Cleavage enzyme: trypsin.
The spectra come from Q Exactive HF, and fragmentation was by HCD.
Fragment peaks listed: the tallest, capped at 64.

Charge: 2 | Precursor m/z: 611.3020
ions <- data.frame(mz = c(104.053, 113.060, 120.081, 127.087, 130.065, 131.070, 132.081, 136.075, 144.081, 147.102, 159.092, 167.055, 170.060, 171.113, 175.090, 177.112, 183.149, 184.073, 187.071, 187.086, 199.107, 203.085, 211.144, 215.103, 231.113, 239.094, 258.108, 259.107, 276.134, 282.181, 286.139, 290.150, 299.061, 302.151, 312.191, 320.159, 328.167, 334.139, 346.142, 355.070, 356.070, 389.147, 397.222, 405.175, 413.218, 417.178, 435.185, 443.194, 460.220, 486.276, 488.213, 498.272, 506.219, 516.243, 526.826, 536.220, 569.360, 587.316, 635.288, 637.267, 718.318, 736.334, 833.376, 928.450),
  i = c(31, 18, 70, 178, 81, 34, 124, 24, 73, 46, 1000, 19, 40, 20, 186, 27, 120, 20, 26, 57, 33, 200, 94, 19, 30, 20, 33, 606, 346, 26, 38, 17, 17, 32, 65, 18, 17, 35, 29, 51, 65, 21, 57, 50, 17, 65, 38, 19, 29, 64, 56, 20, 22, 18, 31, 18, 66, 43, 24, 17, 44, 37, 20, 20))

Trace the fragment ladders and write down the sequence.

A precursor at m/z 611.3020 with charge 2+ means a neutral mass of 1220.589 Da.

Series: y; read from: C-terminus; start: water plus a proton (19.018):
y2 276.134: +257.116 = a gap, perhaps A + W, or E + Q
y4 486.276: +210.142 = a gap, perhaps L/I + P
y5 587.316: +101.040 = T
Going from the last y ion to the whole peptide (MH+): 634.28 = a stretch of undetermined residues

b ladder (N-terminus first), start = proton (1.007):
b2 203.085: +202.078 = a gap, perhaps A + M, or D + S, or T + T
b3 302.151: +99.066 = V
b4 417.178: +115.027 = D
b5 488.213: +71.035 = A
b6 635.288: +147.075 = F
b7 736.334: +101.046 = T
b8 833.376: +97.042 = P
Last b ion to whole peptide (MH+, less water): 370.21 = a stretch of undetermined residues

From b 833.376, y 276.134 and the neutral mass: 113.09 = L/I

Combined: (202.078 Da)VDAFTPL(257.116 Da). These steps give only the mass of each gap. Read L as L or I.

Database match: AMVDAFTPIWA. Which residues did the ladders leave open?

202.078 Da is AM, whose residues add up to 202.078.
257.116 Da is WA, whose residues add up to 257.116.
The peptide's calculated mass is 1220.590 Da.

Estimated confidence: 0.99
Peaks accounted for:
276.134 → y2
486.276 → y4
587.316 → y5
203.085 → b2
302.151 → b3
417.178 → b4
488.213 → b5
635.288 → b6
736.334 → b7
833.376 → b8
718.318 → b7-H2O
928.450 → b9-H2O
175.090 → a2
460.220 → a5
171.113 → int TP-CO
183.149 → int PI-CO
187.071 → int DA
199.107 → int TP
211.144 → int PI
215.103 → int VD
231.113 → int MV
286.139 → int VDA
312.191 → int TPI
320.159 → int AFT
334.139 → int DAF
346.142 → int MVD
397.222 → int PIW
435.185 → int DAFT
498.272 → int TPIW
104.053 → immonium M
120.081 → immonium F
159.092 → immonium W